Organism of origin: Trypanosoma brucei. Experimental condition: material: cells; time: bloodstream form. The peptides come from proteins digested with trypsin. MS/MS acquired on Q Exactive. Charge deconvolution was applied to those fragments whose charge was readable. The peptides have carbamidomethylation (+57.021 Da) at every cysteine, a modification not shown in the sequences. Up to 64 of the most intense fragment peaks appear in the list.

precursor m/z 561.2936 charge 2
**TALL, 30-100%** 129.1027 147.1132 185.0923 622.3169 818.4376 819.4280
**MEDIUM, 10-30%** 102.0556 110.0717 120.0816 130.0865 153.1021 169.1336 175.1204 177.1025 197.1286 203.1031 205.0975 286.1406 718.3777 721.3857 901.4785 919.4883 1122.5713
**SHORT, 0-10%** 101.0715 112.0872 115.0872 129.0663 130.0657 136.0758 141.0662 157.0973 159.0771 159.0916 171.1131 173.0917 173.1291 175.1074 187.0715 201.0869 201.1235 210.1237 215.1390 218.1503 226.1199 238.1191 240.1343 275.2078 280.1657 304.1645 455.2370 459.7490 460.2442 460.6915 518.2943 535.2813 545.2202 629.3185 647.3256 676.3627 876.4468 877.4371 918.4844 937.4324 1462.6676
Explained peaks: 112.0872 imm. R-NH3; 175.1074 a2; 175.1204 y1; 185.0923 b2-H2O; 203.1031 b2; 286.1406 b3-H2O; 460.2442 y9++; 535.2813 y5; 622.3169 y6; 721.3857 y7; 818.4376 y8; 901.4785 y9-H2O; 919.4883 y9
Suggested sequence: TTTPVSATTSR
Posterior probability: 99%
Formula: C45H80N14O19; Mass error: +0.2 ppm; Bond coverage: 6 of 10; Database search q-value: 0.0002; Protein: Guanine nucleotide-binding protein subunit beta-like protein (Tb07.10C21.390, Q582H6); Protein's organism: Trypanosoma brucei; Measured neutral mass: 1120.573 Da; Order taken from the database: A7-S10